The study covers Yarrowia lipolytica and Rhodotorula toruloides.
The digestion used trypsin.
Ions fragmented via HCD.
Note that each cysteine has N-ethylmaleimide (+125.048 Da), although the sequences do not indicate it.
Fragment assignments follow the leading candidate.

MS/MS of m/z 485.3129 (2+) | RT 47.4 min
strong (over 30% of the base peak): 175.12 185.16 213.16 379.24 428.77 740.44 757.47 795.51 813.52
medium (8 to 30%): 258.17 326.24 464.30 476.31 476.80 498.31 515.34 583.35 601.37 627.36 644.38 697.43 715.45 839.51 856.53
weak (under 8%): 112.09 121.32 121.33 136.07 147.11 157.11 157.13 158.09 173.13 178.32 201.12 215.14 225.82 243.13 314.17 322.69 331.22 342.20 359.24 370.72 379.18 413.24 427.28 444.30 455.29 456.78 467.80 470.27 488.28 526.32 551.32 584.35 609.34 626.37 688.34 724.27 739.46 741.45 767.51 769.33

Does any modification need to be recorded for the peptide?
Negative.

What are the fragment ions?
- 175.12: y1
- 331.22: y2
- 444.30: y3
- 515.34: y4
- 258.17: y4++
- 644.38: y5
- 322.69: y5++
- 757.47: y6
- 379.24: y6++
- 856.53: y7
- 428.77: y7++
- 213.16: b2
- 326.24: b3
- 455.29: b4
- 526.32: b5
- 795.51: b7
- 157.11: y1-H2O
- 158.09: y1-NH3
- 427.28: y3-NH3
- 498.31: y4-NH3
- 626.37: y5-H2O
- 627.36: y5-NH3
- 739.46: y6-H2O
- 740.44: y6-NH3
- 370.72: y6-NH3++
- 839.51: y7-NH3
- 185.16: a2
- 767.51: a7
- 476.31: precursor-H2O++
- 476.80: precursor-NH3++
- 215.14: int(LE-CO)
- 243.13: int(LE)
- 314.17: int(LEA)
- 342.20: int(VLE)
- 413.24: int(VLEA)
- 470.27: int(EALR)
- 112.09: imm R-NH3

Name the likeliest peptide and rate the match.
IVLEALRR
Assignment confidence: 99%

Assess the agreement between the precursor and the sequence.
m/z (calc) = 485.3138; error = -1.9 ppm.